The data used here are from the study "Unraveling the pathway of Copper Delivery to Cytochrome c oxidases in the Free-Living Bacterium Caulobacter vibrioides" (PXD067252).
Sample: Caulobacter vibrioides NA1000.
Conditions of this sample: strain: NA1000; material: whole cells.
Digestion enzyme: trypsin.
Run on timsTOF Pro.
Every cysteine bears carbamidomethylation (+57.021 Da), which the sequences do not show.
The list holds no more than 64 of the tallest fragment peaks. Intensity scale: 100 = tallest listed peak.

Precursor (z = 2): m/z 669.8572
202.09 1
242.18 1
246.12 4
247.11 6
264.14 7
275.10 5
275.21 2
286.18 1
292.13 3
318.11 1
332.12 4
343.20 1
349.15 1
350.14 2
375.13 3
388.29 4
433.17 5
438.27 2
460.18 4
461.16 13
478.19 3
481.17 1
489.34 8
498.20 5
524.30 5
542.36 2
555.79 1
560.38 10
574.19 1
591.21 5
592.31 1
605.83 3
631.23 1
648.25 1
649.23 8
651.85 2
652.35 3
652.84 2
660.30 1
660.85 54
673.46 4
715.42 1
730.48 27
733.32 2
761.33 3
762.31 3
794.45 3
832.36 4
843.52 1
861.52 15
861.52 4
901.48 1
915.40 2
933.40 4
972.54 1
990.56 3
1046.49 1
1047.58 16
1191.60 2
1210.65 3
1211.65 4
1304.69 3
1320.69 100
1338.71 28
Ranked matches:
1) QYGEMGLATLKK 0.99
Formula: C59H99N15O18S | Monoisotopic mass: 1337.7013 Da | Precursor error: -1.1 ppm | Intensity explained: 63% | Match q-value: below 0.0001 | Residues whose order the peaks leave open: none
Fragment assignments: 275.21: y2; 388.29: y3; 489.34: y4; 560.38: y5; 673.46: y6; 730.48: y7; 861.52: y8; 990.56: y9; 1047.58: y10; 524.30: y10++; 1210.65: y11; 605.83: y11++; 292.13: b2; 349.15: b3; 478.19: b4; 542.36: y5-H2O; 843.52: y8-H2O; 972.54: y9-H2O; 275.10: b2-NH3; 332.12: b3-NH3; 460.18: b4-H2O; 461.16: b4-NH3; 648.25: b6-H2O; 649.23: b6-NH3; 761.33: b7-H2O; 762.31: b7-NH3; 832.36: b8-H2O; 933.40: b9-H2O; 1046.49: b10-H2O; 264.14: a2; 660.85: precursor-H2O++; 1338.71: precursor; 242.18: internal-LK; 286.18: internal-LAT; 318.11: internal-GEM; 343.20: internal-GLAT; 350.14: internal-YGE; 375.13: internal-GEMG; 481.17: internal-YGEM; 1211.65: y11 M+1